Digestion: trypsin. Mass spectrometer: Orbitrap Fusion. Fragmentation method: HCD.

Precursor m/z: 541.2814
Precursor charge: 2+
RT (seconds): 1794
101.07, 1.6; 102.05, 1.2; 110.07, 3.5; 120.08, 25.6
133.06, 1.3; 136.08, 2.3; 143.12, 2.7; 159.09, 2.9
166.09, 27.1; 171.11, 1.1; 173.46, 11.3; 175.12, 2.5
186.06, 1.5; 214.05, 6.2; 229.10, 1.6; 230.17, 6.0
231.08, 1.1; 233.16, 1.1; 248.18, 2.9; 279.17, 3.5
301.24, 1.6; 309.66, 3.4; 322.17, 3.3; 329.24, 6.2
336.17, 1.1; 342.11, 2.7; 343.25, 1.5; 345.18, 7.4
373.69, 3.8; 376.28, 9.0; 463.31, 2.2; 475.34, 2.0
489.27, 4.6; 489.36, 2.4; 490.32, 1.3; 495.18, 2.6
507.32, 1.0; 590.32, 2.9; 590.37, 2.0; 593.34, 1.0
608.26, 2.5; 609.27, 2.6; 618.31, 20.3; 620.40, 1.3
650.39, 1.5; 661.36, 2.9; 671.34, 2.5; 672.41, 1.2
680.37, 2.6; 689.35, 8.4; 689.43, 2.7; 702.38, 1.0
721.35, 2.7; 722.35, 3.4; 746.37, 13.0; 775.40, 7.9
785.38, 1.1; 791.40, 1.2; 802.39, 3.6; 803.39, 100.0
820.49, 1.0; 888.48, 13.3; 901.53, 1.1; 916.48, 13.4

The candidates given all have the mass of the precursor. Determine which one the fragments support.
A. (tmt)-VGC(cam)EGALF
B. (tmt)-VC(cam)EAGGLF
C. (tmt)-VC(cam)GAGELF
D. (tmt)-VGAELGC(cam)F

B

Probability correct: 99%
Labelled peaks:
* 803.39 = b6
* 166.09 = y1
* 120.08 = F immonium
* 618.31 = b3
* 916.48 = b7
* 888.48 = a7
* 746.37 = b5
* 689.35 = b4
* 775.40 = a6
* 329.24 = b1
* 230.17 = tag ion
* 489.27 = b2
* 279.17 = y2
* 590.32 = a3
* 661.36 = a4
* 143.12 = internal GL-CO
* 671.34 = b4-H2O
* 301.24 = a1
* 102.05 = E immonium
* 171.11 = internal GL
* 785.38 = b6-H2O